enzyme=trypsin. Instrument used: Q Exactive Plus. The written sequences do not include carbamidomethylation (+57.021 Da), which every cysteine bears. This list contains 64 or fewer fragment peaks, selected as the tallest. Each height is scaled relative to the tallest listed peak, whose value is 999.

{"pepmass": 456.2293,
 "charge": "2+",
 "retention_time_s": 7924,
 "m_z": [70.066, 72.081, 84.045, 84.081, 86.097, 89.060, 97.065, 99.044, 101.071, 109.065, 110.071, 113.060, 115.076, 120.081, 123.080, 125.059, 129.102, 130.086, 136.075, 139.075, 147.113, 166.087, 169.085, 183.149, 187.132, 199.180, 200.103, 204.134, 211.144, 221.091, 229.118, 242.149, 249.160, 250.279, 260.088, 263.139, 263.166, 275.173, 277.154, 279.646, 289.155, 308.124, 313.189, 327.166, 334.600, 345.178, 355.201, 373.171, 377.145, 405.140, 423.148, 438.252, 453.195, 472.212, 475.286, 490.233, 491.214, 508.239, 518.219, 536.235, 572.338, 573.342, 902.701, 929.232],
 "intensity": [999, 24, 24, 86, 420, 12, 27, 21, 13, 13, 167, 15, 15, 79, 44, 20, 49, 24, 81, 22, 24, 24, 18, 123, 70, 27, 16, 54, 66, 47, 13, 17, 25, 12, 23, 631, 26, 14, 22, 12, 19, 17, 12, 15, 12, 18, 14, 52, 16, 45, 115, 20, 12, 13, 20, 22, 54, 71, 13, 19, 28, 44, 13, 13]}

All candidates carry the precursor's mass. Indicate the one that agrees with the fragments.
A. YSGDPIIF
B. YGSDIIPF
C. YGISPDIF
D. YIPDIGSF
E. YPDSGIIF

The answer is B.

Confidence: confident
Fragment assignments: 70.066 -> imm P, 263.139 -> y(2), 86.097 -> imm L/I, 183.149 -> internal IP-CO, 423.148 -> b(4), 136.075 -> imm Y, 120.081 -> imm F, 508.239 -> a(5), 211.144 -> internal IP, 373.171 -> internal GSDI, 221.091 -> b(2), 405.140 -> b(4)-H2O, 166.087 -> y(1), 260.088 -> internal GSD, 536.235 -> b(5), 308.124 -> b(3), 518.219 -> b(5)-H2O, 229.118 -> internal DI